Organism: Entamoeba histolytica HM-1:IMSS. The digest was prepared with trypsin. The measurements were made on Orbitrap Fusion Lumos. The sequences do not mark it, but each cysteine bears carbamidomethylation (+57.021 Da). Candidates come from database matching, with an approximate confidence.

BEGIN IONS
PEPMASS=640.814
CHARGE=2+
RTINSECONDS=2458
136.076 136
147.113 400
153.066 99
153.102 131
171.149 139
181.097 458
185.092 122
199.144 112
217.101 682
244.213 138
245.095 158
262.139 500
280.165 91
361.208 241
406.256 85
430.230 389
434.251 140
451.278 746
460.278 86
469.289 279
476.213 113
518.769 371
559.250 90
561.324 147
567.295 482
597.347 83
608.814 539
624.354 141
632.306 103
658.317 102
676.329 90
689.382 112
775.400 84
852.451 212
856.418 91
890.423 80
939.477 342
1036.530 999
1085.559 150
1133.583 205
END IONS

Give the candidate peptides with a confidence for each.
M[Oxidation]PPSYQTVVDK, secure, 99%

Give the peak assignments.
y9 (1036.530) | a2 (217.101) | parent-64(2+) (608.814) | y2 (262.139) | y10(2+) (567.295) | b2-64 (181.097) | y1 (147.113) | y9(2+) (518.769) | y8 (939.477) | y3 (361.208) | y7 (852.451) | y10 (1133.583) | b2 (245.095) | y5 (561.324) | internal VV-28 (171.149) | imm Y (136.076) | internal PS (185.092) | internal PSYQ (476.213) | y6 (689.382) | internal VV (199.144) | b8-64 (856.418) | internal PSYQTV (676.329) | y4 (460.278)

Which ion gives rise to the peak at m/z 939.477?
m/z: 939.477 | Ion: y8 | Description: the last 8 residues (SYQTVVDK), charge 1+